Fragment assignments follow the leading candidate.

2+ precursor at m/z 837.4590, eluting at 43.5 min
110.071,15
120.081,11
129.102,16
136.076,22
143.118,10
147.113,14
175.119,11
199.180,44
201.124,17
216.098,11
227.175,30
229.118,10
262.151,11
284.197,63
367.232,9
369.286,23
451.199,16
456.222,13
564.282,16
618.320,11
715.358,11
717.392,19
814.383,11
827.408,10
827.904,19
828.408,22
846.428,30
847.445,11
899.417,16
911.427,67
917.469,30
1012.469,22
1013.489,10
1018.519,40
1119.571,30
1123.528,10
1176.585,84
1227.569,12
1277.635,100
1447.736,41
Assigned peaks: 175.119 y1; 262.151 y2; 618.320 y5; 717.392 y6; 846.428 y7; 917.469 y8; 1018.519 y9; 1119.571 y10; 1176.585 y11; 1277.635 y12; 1447.736 y14; 227.175 b2; 284.197 b3; 199.180 a2; 201.124 int(EV-CO); 229.118 int(EV)
Plausible peptides:
* LIGLTGTTAEVEQVSR (99%)
Mods: none
Formula: C71H124N20O26
Calculated mass: 1672.8996 Da
Mass error: +2.3 ppm
Intensity explained: 59%
Residues the ladder does not order: E12-V14

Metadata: The sample is from Scophthalmus maximus. Experimental condition: material: liver lipid droplets; time: 48 hours post-injection; treatment: PBS injection (control). Protein digestion was performed with trypsin. Precursors were fragmented using HCD; instrument: Q Exactive HF.